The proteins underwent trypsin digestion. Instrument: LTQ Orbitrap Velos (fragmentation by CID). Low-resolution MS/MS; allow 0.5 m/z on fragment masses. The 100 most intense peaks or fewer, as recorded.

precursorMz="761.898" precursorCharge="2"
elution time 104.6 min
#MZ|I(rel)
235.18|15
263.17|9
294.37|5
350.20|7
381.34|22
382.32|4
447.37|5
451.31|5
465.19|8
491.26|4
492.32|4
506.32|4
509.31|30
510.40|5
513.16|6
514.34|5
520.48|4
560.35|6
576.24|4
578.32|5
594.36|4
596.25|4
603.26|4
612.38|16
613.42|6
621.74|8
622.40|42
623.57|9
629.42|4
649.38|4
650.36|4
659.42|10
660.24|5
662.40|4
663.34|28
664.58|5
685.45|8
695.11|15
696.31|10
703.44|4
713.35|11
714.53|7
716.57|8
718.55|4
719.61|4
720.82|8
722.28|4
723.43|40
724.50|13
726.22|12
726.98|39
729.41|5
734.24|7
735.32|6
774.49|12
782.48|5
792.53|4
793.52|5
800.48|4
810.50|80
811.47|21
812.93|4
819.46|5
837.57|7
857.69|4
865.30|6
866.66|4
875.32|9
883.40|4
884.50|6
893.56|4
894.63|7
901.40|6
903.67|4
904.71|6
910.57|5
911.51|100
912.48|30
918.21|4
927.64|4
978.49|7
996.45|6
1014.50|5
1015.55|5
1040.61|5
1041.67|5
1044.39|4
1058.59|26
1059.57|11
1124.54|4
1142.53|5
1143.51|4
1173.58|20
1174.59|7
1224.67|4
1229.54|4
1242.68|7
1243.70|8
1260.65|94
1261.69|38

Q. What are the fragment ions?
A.
y2: 294.37
y3: 381.34
y4: 509.31
y5: 622.40
y6: 723.43
y7: 810.50
y8: 911.51
y9: 1058.59
y10: 1173.58
y11: 1260.65
b2: 263.17
b3: 350.20
b4: 465.19
b5: 612.38
b6: 713.35
b7: 800.48
b8: 901.40
b9: 1014.50
b10: 1142.53
b11: 1229.54
y4-H2O: 491.26
y7-H2O: 792.53
y7-NH3: 793.52
y8-H2O: 893.56
y9-H2O: 1040.61
y11-H2O: 1242.68
y11-NH3: 1243.70
b8-H2O: 883.40
b9-H2O: 996.45
b10-H2O: 1124.54
a2: 235.18
y3 13C: 382.32
y4 13C: 510.40
b5 13C: 613.42
y5 13C: 623.57
y6 13C: 724.50
y7 13C: 811.47
y8 13C: 912.48
y9 13C: 1059.57
b10 13C: 1143.51
y10 13C: 1174.59
y11 13C: 1261.69

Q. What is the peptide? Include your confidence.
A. YVSDFTSTLQSIR(+6.02), probability 0.99

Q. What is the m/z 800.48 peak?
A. At m/z 800.48 the ion is b7, which denotes the first 7 residues (YVSDFTS), charge 1+.

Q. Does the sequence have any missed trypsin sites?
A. Count: 0.

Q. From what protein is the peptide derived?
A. Conserved oligomeric Golgi complex subunit 7 (COG7, P83436), residues 432 to 444.